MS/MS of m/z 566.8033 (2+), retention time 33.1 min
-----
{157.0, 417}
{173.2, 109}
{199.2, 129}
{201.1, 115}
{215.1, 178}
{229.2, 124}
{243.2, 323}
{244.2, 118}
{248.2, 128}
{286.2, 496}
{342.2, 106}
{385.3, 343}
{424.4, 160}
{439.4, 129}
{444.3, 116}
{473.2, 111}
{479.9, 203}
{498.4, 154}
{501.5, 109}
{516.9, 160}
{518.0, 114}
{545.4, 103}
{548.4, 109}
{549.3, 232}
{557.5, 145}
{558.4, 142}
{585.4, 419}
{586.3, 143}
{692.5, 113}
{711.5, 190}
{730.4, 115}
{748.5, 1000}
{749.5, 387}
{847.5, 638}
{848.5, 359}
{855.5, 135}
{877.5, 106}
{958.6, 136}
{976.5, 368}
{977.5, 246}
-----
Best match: (+43.01)-LEVYSLHTK
Confidence: likely, 75%
Could also be: n/a
Precursor neutral mass: 1131.592 Da
Assignments:
* 157.0 = b1
* 248.2 = y2
* 286.2 = b2
* 385.3 = y3 or b3
* 424.4 = y7^2
* 479.9 = y8-H2O^2
* 498.4 = y4
* 548.4 = b4
* 585.4 = y5
* 586.3 = y5 13C
* 730.4 = b6-H2O or y6-H2O
* 748.5 = y6
* 749.5 = y6 13C
* 847.5 = y7
* 848.5 = y7 13C
* 958.6 = y8-H2O or a8
* 976.5 = y8
* 977.5 = y8 13C

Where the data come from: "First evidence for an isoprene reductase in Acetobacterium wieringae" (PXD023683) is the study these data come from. Sample conditions: organism: enrichment culture (Acetobacterium wieringae and Comamonas sp.); material: cells; medium: H2/bicarbonate minimal medium; treatment: no isoprene; time: 10 days. Digested with trypsin. Fragment spectra were generated by HCD and measured on Orbitrap Fusion Lumos. Low-resolution MS/MS; allow 0.5 m/z on fragment masses.